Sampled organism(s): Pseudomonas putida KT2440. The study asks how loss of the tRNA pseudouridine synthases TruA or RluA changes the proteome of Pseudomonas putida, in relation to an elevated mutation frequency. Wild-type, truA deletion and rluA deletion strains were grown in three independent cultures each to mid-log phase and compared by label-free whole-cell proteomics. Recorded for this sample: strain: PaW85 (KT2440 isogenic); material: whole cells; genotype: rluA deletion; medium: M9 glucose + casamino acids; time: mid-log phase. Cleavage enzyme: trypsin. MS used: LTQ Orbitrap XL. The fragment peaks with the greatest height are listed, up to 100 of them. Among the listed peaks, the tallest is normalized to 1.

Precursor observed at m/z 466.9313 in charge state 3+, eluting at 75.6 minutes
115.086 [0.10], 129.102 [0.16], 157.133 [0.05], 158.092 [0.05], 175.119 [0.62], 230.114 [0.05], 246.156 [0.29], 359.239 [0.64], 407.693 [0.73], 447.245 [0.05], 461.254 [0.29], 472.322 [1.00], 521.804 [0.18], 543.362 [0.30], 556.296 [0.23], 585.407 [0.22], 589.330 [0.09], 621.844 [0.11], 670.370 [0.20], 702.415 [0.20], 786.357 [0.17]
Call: RAEGREDIAILR (prob. 99%)
PTMs: none; Molecular formula: C58H103N21O19; Precursor error: -1.3 ppm; Bonds covered: 6 of 11; From protein: 2-oxoglutarate dehydrogenase E1 component (sucA, Q88FA9); Order not shown by the fragments: A2-E3, G4-D7, A9-I10
Identified fragments: 158.09 = y1-NH3 | 175.12 = y1 | 407.69 = b7(2+) | 461.25 = p-NH3(3+) | 472.32 = y4 | 521.80 = y9(2+) | 556.30 = b10(2+) | 585.41 = y5 | 621.84 = y11(2+)